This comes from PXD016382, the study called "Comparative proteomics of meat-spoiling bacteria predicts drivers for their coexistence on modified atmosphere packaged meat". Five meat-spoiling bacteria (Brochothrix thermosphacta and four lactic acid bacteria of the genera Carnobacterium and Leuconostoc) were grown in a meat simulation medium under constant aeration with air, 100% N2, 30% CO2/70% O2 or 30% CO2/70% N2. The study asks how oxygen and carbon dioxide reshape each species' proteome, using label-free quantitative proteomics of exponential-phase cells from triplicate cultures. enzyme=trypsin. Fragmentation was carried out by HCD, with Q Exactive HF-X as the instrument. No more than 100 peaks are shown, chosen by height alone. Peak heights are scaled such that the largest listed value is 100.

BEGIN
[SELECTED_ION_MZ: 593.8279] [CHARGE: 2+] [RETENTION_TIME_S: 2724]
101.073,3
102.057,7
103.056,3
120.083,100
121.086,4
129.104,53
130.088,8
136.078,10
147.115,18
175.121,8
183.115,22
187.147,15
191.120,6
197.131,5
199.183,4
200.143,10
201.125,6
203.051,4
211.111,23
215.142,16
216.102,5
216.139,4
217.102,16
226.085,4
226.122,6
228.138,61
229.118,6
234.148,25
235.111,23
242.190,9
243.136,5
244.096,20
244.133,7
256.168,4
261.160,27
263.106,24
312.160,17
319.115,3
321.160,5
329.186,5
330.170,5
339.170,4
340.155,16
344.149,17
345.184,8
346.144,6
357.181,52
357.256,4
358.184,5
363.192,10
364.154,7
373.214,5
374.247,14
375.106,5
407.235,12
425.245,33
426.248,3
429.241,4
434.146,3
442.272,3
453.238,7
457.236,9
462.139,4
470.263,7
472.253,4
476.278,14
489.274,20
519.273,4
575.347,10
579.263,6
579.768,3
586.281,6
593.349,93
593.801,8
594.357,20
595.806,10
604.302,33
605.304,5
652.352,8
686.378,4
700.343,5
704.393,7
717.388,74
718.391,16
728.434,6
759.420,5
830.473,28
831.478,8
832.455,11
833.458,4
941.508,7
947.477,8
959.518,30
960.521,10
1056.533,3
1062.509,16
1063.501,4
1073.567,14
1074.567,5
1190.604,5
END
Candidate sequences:
1. LNEIIDDLNK - 99%
Mods: none; Matched intensity: 48%; Source protein: Probable succinyl-diaminopimelate desuccinylase (CKN69_00170, A0A7Z8G6Y6); Taxon: Carnobacterium divergens; Precursor neutral mass: 1185.641 Da
Explained peaks:
- 102.057: imm E
- 129.104: y1-H2O
- 130.088: y1-NH3
- 147.115: y1
- 200.143: a2
- 211.111: b2-NH3
- 215.142: EI-CO internal
- 216.102: NE-CO internal
- 226.085: NE-H2O internal
- 228.138: b2
- 243.136: EI internal
- 244.096: NE internal
- 244.133: y2-NH3
- 261.160: y2
- 329.186: a3
- 339.170: b3-H2O
- 340.155: b3-NH3
- 344.149: IDD internal
- 357.181: b3
- 358.184: b3 isotope
- 374.247: y3
- 442.272: a4
- 453.238: b4-NH3
- 457.236: IIDD internal
- 470.263: b4
- 489.274: y4
- 604.302: y5
- 605.304: y5 isotope
- 717.388: y6
- 718.391: y6 isotope
- 830.473: y7
- 831.478: y7 isotope
- 941.508: y8-H2O
- 959.518: y8
- 960.521: y8 isotope
- 1056.533: y9-NH3
- 1073.567: y9
- 1074.567: y9 isotope